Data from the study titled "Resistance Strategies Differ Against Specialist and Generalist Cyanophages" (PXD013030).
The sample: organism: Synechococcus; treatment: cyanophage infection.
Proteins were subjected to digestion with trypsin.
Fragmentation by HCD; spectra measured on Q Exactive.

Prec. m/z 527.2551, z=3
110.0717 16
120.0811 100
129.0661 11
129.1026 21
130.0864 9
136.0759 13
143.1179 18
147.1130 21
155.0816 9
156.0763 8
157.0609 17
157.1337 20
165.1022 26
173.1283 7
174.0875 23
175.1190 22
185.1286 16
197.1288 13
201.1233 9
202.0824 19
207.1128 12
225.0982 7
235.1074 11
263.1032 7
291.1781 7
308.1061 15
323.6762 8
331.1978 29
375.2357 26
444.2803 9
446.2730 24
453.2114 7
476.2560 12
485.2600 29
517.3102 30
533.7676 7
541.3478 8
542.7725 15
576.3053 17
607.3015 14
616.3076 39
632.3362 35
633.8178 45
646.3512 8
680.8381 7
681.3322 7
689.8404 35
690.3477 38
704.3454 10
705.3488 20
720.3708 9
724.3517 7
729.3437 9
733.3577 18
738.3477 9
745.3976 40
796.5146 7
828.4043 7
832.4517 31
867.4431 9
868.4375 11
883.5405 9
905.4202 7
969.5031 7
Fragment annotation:
mz,ion
120.0811,immonium F
616.3076,y11^2
690.3477,y12^2 iso1
689.8404,y12^2
632.3362,y6
832.4517,y8
517.3102,y5
485.2600,y9^2
375.2357,y3
446.2730,y4
174.0875,a2
175.1190,y1
202.0824,b2
733.3577,y13^2
110.0717,immonium H
542.7725,y10^2
607.3015,y11-H2O^2
207.1128,int(SF-CO)
476.2560,y9-H2O^2
235.1074,int(SF)
201.1233,int(SL)
453.2114,int(DHSL)
969.5031,y9
681.3322,y12-NH3^2
680.8381,y12-H2O^2
724.3517,y13-H2O^2
533.7676,y10-H2O^2
173.1283,int(SL-CO)
225.0982,int(HS)
263.1032,int(FD)
Assignment: NSFFDHSLDAASIR
Probability: 99%
Other candidates: n/a
Mods: none | Formula: C69H102N20O23 | Error: +0.5 ppm | Intensity explained: 56% | Cleavages seen: 11 of 13